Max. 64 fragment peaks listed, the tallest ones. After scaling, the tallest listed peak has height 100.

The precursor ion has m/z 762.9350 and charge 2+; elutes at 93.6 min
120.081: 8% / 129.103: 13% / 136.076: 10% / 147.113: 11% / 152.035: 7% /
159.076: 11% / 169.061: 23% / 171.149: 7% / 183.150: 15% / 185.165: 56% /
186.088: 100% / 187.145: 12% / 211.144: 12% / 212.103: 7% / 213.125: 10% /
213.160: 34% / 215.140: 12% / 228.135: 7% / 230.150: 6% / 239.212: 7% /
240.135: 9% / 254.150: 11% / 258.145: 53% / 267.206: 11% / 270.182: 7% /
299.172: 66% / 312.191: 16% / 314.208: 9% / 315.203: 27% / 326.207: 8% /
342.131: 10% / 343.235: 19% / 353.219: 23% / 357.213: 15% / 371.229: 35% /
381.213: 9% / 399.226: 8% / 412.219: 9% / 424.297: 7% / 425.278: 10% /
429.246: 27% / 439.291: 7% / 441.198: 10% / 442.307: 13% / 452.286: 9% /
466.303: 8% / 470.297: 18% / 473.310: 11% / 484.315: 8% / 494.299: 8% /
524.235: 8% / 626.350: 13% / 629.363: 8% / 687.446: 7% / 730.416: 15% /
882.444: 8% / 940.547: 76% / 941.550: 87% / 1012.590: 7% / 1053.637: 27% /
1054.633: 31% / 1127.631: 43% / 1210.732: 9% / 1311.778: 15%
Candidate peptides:
#1 GQLVPDEVTINIVK (prob. 90%)
Modifications: none
Calculated monoisotopic mass: 1523.8559 Da
Precursor error: -0.3 ppm
Intensity explained: 25%
Cleavages seen: 6 of 13
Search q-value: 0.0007
Peak labels:
120.081: 8% = unknown / 129.103: 13% = y(1)-H2O / 136.076: 10% = unknown / 147.113: 11% = y(1) / 152.035: 7% = unknown /
159.076: 11% = unknown / 169.061: 23% = b(2)-NH3 / 171.149: 7% = unknown / 183.150: 15% = unknown / 185.165: 56% = unknown /
186.088: 100% = b(2) / 187.145: 12% = unknown / 211.144: 12% = unknown / 212.103: 7% = unknown / 213.125: 10% = unknown /
213.160: 34% = unknown / 215.140: 12% = unknown / 228.135: 7% = unknown / 230.150: 6% = unknown / 239.212: 7% = unknown /
240.135: 9% = unknown / 254.150: 11% = unknown / 258.145: 53% = unknown / 267.206: 11% = unknown / 270.182: 7% = unknown /
299.172: 66% = b(3) / 312.191: 16% = unknown / 314.208: 9% = unknown / 315.203: 27% = unknown / 326.207: 8% = unknown /
342.131: 10% = internal PDE / 343.235: 19% = unknown / 353.219: 23% = unknown / 357.213: 15% = unknown / 371.229: 35% = unknown /
381.213: 9% = b(4)-NH3 / 399.226: 8% = unknown / 412.219: 9% = unknown / 424.297: 7% = unknown / 425.278: 10% = unknown /
429.246: 27% = unknown / 439.291: 7% = unknown / 441.198: 10% = internal VPDE / 442.307: 13% = unknown / 452.286: 9% = unknown /
466.303: 8% = unknown / 470.297: 18% = unknown / 473.310: 11% = y(4) / 484.315: 8% = unknown / 494.299: 8% = unknown /
524.235: 8% = unknown / 626.350: 13% = unknown / 629.363: 8% = unknown / 687.446: 7% = y(6) / 730.416: 15% = unknown /
882.444: 8% = unknown / 940.547: 76% = unknown / 941.550: 87% = unknown / 1012.590: 7% = unknown / 1053.637: 27% = unknown /
1054.633: 31% = unknown / 1127.631: 43% = y(10) / 1210.732: 9% = unknown / 1311.778: 15% = unknown
Likely interfering peptide: VLTGVLPITSINPAK/2 at m/z 761.96, with 213.160 -> b(2); 314.208 -> b(3); 315.203 -> y(3); 371.229 -> b(4); 429.246 -> y(4); 470.297 -> b(5); 629.363 -> y(6); 730.416 -> y(7); 940.547 -> y(9); 1053.637 -> y(10)

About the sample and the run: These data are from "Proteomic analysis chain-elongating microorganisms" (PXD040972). Conditions of this sample: organism: Clostridium kluyveri-dominated enrichment culture; material: cell pellet; medium: mineral medium. Digestion protease: trypsin. These are HCD spectra acquired on Q Exactive.